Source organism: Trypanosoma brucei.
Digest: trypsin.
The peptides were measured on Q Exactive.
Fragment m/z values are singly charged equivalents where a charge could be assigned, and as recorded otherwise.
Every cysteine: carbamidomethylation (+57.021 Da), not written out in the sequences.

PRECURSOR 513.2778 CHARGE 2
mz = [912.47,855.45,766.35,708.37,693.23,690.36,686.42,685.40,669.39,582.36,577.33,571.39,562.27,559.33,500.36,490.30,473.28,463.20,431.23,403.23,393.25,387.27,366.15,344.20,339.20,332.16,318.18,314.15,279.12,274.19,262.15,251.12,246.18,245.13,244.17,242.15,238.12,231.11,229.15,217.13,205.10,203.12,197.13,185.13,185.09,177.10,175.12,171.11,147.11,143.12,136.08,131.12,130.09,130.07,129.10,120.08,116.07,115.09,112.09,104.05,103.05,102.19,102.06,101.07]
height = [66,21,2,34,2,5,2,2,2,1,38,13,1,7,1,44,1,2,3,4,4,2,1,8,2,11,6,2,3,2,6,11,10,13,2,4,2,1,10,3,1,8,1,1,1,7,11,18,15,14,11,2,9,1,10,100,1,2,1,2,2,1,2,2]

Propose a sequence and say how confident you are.
LGFMSPFVK (confident, 99%)

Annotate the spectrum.
104.05 -> imm M; 120.08 -> imm F; 129.10 -> y1-H2O+; 130.09 -> y1-NH3+; 143.12 -> a2+; 147.11 -> y1+; 171.11 -> b2+; 177.10 -> int. GF-CO; 185.09 -> int. SP; 205.10 -> int. GF; 217.13 -> int. PF-CO; 229.15 -> y2-NH3+; 245.13 -> int. PF; 246.18 -> y2+; 251.12 -> int. FM-CO; 279.12 -> int. FM; 314.15 -> int. SPF-H2O; 318.18 -> b3+; 332.16 -> int. SPF; 344.20 -> int. PFV; 366.15 -> int. FMS; 393.25 -> y3+; 431.23 -> int. SPFV; 463.20 -> int. FMSP; 490.30 -> y4+; 559.33 -> y5-H2O+; 577.33 -> y5+; 690.36 -> y6-H2O+; 708.37 -> y6+; 855.45 -> y7+; 912.47 -> y8+

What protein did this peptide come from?
Dihydrolipoamide acetyltransferase component of pyruvate dehydrogenase complex (Tb11.01.3550, Q383B2), residues 209 to 217.

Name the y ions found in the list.
y1, y2, y3, y4, y5, y6, y7 and y8.

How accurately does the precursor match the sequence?
Calculated m/z: 513.2781; error: -0.5 ppm.

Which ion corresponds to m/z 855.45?
Peak m/z 855.45 -> y7+: the last 7 residues (FMSPFVK), charge 1+.